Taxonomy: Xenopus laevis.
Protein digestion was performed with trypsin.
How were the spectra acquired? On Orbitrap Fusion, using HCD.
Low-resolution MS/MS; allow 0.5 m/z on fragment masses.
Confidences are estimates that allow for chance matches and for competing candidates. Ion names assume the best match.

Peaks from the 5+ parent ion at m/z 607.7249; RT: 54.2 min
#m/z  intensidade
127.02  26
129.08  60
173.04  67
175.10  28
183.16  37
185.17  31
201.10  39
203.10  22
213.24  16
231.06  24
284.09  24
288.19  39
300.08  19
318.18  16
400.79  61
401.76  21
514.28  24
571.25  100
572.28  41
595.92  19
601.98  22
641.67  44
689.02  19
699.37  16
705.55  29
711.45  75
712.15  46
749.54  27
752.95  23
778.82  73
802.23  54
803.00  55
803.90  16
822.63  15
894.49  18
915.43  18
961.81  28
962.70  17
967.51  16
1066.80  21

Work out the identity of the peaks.
175.10 is y1, 288.19 is y2, 514.28 is y4, 571.25 is y5, 699.37 is y6, 400.79 is y7++, 915.43 is y8, 595.92 is y16+++, 961.81 is y17++, 641.67 is y17+++, 1066.80 is y19++, 711.45 is y19+++, 749.54 is y20+++, 802.23 is y22+++, 201.10 is b2, 183.16 is b2-H2O, 284.09 is b3-H2O, 173.04 is a2, 572.28 is y5 iso1

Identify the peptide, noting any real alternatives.
EATESLASNPIHYRPVAVALDTKGPEIR, probability 99%

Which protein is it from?
Pyruvate kinase PKM (pkm, Q92122), residues 89 to 116 (not unique: other genes encoding it, 1).

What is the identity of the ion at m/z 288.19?
The annotation at m/z 288.19 is y2, which stands for the last 2 residues (IR), charge 1+.

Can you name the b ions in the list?
b2.

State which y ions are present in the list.
y1, y2, y4, y5, y6, y7, y8, y16, y17, y19, y20 and y22.